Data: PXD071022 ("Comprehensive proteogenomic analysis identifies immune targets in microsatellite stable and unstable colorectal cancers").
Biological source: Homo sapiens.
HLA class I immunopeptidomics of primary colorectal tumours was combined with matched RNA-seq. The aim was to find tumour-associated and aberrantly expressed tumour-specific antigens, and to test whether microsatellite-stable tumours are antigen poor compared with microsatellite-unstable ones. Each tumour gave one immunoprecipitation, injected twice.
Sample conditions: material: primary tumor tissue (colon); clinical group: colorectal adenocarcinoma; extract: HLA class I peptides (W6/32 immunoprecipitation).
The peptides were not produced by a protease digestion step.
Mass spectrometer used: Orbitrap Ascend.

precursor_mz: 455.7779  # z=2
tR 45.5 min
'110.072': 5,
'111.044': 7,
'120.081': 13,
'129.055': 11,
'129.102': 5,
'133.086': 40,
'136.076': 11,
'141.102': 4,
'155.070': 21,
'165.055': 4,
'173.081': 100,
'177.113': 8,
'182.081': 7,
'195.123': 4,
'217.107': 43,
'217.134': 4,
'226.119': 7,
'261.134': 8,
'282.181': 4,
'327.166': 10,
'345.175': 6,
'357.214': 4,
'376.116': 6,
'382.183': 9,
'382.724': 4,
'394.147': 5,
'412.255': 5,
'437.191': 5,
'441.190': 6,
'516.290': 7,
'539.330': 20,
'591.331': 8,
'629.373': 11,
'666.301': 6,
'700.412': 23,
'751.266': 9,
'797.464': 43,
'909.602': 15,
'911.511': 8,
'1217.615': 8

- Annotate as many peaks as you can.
  282.18 b(3)
516.29 y(5)
629.37 y(6)
700.41 y(7)
797.46 y(8)

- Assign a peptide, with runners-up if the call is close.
  LPALQARAA
Match confidence: almost certain, 99%

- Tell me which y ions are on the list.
  y5, y6, y7 and y8.

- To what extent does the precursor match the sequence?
  Theoretical m/z = 455.7771, thus error = +1.8 ppm.

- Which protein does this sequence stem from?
  Telomerase protein component 1 (TEP1, Q99973), residues 922 to 930.